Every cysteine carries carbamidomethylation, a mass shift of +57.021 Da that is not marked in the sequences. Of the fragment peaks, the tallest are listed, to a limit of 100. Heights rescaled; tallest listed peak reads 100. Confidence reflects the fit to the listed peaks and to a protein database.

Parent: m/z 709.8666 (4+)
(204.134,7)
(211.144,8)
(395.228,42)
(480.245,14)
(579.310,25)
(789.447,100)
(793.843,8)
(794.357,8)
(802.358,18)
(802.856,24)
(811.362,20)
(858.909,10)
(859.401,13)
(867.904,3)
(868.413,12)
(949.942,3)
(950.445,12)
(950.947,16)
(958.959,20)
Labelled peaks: 789.447: y7; 395.228: y7 2+; 579.310: y5; 802.856: b15-NH3 2+; 958.959: b18-H2O 2+; 811.362: b15 2+; 802.358: b15-H2O 2+; 480.245: y4; 859.401: b16-NH3 2+; 868.413: b7; 858.909: b16-H2O 2+; 211.144: internal IP; 204.134: y2; 867.904: b16 2+
Hits:
1. QGIKDYYGSADHAQSILSIPIVFEGK [90%]
PTMs: none; Monoisotopic mass: 2835.4443 Da; Explained intensity: 87%; From protein: Uncharacterized protein (PP_3705, Q88GL6); Species: Pseudomonas putida; Order not fixed by the main ion series: Q1-Y7, G8-S15, L17-I19, P20-I21, F23-E24, G25-K26

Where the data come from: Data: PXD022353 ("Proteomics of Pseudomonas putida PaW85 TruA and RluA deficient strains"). The sample under study is from Pseudomonas putida KT2440. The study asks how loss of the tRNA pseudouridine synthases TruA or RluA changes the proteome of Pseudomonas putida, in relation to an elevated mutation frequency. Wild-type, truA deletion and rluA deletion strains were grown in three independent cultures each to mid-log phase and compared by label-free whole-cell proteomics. Sample conditions: strain: PaW85 (KT2440 isogenic); material: whole cells; genotype: rluA deletion; medium: M9 glucose + casamino acids; time: mid-log phase. Digestion was done with trypsin. Which instrument? LTQ Orbitrap XL.